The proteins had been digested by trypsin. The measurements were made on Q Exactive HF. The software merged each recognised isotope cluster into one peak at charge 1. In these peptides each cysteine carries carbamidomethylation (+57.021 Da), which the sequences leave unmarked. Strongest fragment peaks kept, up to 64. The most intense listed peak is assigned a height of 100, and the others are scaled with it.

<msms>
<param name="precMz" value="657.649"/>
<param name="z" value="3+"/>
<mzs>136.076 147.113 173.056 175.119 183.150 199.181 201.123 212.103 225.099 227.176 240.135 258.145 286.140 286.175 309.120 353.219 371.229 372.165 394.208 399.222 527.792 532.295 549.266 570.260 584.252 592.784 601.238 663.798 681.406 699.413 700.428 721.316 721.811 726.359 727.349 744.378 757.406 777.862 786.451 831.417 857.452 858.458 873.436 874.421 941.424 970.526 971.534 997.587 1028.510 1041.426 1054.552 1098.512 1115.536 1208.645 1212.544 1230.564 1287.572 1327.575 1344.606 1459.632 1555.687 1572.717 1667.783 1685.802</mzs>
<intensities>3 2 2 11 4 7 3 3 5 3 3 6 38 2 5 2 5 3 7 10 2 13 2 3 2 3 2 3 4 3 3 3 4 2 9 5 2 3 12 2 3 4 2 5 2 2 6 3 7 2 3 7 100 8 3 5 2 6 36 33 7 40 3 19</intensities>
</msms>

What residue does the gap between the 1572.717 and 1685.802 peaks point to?
It works out to 113.085, which fits leucine or isoleucine (L/I) (residue mass 113.084).

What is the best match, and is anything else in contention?
GDIIIDGGN[Deamidated]SHFPDSNRR (prob. 98%)

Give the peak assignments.
175.119	y(1)
532.295	y(4)
744.378	y(6)
1028.510	y(8)
1115.536	y(9)
1230.564	y(10)
1344.606	y(12)
1459.632	y(13)
1572.717	y(14)
1685.802	y(15)
173.056	b(2)
286.140	b(3)
399.222	b(4)
726.359	y(6)-H2O
727.349	y(6)-NH3
873.436	y(7)-H2O
874.421	y(7)-NH3
1098.512	y(9)-NH3
549.266	y(9)-H2O++
1212.544	y(10)-H2O
1327.575	y(12)-NH3
663.798	y(12)-H2O++
721.316	y(13)-H2O++
721.811	y(13)-NH3++
1555.687	y(14)-NH3
777.862	y(14)-H2O++
1667.783	y(15)-H2O
258.145	a(3)
371.229	a(4)
199.181	int(II-CO)
225.099	int(SH)
227.176	int(II)
372.165	int(SHF)
570.260	int(PDSNR)

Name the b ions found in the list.
b2, b3 and b4.

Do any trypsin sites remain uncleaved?
1 missed: after R17.

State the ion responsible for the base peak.
The ion observed at m/z 1115.536 is y(9). It represents the last 9 residues (SHFPDSNRR), charge 1+.